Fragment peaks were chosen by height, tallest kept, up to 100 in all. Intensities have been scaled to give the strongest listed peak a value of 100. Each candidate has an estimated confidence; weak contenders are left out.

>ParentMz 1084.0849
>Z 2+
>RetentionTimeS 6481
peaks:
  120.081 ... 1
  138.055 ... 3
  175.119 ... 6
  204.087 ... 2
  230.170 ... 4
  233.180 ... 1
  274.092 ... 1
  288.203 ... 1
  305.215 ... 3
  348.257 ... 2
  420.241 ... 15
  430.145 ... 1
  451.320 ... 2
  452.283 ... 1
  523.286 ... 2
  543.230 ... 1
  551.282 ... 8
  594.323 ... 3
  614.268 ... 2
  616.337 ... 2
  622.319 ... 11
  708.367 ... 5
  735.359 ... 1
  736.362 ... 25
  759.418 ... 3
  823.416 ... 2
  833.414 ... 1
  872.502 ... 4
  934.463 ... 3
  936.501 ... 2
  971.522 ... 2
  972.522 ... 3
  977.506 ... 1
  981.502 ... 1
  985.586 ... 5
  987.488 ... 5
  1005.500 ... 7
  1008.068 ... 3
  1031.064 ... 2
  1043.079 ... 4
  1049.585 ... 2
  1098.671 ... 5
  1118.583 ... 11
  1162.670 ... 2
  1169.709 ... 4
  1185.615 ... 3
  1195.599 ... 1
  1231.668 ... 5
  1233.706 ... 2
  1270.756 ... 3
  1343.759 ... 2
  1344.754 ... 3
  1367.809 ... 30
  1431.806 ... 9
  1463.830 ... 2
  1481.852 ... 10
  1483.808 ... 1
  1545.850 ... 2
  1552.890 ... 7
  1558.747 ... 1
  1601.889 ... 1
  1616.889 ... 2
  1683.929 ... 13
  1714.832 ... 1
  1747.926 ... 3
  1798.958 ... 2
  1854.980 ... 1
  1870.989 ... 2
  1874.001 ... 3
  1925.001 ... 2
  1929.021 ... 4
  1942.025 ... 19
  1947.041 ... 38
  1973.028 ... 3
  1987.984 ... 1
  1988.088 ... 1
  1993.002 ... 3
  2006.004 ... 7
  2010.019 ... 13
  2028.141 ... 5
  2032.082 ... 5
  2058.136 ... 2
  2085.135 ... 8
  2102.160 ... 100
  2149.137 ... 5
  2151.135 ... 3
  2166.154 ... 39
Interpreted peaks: 175.119 = y1; 288.203 = y2; 823.416 = y7; 936.501 = y8; 1049.585 = y9; 1162.670 = y10; 1233.706 = y11; 1545.850 = y14; 1616.889 = y15; 1747.926 = y16; 420.241 = b1; 551.282 = b2; 622.319 = b3; 736.362 = b4; 833.414 = b5; 934.463 = b6; 1005.500 = b7; 1118.583 = b8; 1231.668 = b9; 1344.754 = b10; 1601.889 = b13; 759.418 = y7-CH4SO; 872.502 = y8-CH4SO; 985.586 = y9-CH4SO; 1098.671 = y10-CH4SO; 1169.709 = y11-CH4SO; 1270.756 = y12-CH4SO; 1367.809 = y13-CH4SO; 1481.852 = y14-CH4SO; 1552.890 = y15-CH4SO; 1683.929 = y16-CH4SO; 987.488 = b7-H2O; 523.286 = a2; 594.323 = a3; 708.367 = a4; 977.506 = a7; 305.215 = cleaved tag
Proposed peptides: {"[+304.2071]-DMANPTALLLSAVMM[+15.9949]LR": "uncertain, 55%", "[+304.2071]-DMANPTALLLSAVM[+15.9949]MLR": "uncertain, 45%"}
Too few site-determining ions to place the modification firmly.
Observed mass: 2166.155 Da

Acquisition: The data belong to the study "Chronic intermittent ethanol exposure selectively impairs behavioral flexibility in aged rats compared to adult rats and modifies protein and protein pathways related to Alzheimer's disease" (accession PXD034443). Sample species: Rattus norvegicus. Enzyme used for proteolysis: trypsin. The experiment used Q Exactive HF as its mass spectrometer.